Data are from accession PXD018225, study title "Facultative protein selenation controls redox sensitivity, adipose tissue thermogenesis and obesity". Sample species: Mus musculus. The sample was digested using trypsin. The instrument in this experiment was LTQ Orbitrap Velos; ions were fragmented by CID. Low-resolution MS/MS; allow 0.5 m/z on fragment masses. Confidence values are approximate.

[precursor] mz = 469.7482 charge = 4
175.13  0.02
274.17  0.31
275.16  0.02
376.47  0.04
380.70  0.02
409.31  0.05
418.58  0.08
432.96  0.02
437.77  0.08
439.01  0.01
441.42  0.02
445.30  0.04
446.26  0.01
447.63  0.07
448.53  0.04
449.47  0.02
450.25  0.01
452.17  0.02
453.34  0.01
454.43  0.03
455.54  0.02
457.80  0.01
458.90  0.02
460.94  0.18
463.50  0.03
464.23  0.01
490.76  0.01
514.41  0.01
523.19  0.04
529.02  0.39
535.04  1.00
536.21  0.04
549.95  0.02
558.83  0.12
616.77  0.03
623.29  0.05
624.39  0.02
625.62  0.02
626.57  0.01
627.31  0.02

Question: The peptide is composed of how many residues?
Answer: A total of 15 residues.

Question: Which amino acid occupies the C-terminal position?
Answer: R = arginine.

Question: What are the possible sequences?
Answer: (+229.16)-SRGNTQATAHSFDVR
Confidence in the match: very strong

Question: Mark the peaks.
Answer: y1 at 175.13, y2 at 274.17, a2 at 445.30, b8^2 at 523.19, b13^3 at 535.04, b9^2 at 558.83, y11^2 at 616.77, y5 at 623.29, y5 isotope at 624.39

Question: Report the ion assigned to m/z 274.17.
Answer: For m/z 274.17, the assignment is y2: the last 2 residues (VR), charge 1+.

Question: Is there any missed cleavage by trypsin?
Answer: 1, on the C-terminal side of R2.